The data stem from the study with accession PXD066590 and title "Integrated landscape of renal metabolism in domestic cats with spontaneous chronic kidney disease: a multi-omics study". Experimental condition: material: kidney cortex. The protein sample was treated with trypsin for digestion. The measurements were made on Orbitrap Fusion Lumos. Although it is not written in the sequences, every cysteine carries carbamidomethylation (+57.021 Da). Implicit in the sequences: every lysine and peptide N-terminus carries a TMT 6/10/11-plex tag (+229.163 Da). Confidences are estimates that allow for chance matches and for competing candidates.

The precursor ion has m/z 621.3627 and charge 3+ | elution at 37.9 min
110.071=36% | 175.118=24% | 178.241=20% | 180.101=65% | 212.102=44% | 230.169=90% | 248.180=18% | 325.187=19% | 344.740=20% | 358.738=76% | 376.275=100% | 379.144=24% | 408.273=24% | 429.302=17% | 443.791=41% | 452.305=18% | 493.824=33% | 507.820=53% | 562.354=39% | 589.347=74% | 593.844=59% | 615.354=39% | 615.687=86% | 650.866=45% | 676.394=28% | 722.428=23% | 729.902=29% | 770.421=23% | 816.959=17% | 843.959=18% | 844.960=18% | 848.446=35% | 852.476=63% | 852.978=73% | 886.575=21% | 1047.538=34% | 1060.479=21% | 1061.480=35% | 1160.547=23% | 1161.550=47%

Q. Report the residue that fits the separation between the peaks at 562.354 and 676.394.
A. Delta = 114.040; match: asparagine (N) (residue mass 114.043).

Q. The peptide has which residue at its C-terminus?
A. K (lysine).

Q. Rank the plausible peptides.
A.
1. KEVAQGDNWK | 0.99

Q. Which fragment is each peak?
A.
- 376.275: y1
- 562.354: y2
- 676.394: y3
- 848.446: y5
- 1047.538: y7
- 358.738: b2(2+)
- 408.273: b3(2+)
- 886.575: b4
- 443.791: b4(2+)
- 507.820: b5(2+)
- 593.844: b7(2+)
- 650.866: b8(2+)
- 615.354: p-H2O(3+)
- 615.687: p-NH3(3+)
- 230.169: cleaved tag

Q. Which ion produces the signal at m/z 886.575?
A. That peak, m/z 886.575, is b4: the first 4 residues (KEVA), charge 1+.